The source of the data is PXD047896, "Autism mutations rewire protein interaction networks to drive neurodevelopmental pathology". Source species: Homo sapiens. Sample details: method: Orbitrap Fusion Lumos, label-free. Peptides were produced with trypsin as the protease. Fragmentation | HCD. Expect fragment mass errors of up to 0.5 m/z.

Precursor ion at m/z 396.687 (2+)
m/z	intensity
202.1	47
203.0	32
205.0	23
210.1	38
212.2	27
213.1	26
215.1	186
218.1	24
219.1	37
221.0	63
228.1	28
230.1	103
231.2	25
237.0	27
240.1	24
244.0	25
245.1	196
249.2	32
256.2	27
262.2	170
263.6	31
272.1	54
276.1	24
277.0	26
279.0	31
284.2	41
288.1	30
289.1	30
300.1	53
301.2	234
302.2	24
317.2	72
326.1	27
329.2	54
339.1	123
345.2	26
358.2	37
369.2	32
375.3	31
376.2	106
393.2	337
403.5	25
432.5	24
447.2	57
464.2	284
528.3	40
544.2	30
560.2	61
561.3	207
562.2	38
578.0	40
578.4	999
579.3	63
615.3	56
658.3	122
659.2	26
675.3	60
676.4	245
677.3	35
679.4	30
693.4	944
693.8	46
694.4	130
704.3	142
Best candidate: VDNAMSR
Posterior probability: 0.99
Modifications: none; Calculated mass: 791.3596 Da; Bonds covered: 5 of 6; From protein: Retinoblastoma-associated protein (RB1, P06400); Location: 144-150; Organism: Homo sapiens; Measured neutral mass: 791.359 Da; Residues the ladder does not order: S6-R7
Fragment ions: 215.1 (b2) | 245.1 (y2-NH3) | 262.2 (y2) | 301.2 (a3) | 329.2 (b3) | 376.2 (y3-NH3) | 393.2 (y3) | 447.2 (y4-NH3) | 464.2 (y4) | 560.2 (y5-H2O) | 561.3 (y5-NH3) | 562.2 (y5-NH3 13C) | 578.4 (y5) | 579.3 (y5 13C) | 675.3 (y6-H2O) | 693.4 (y6)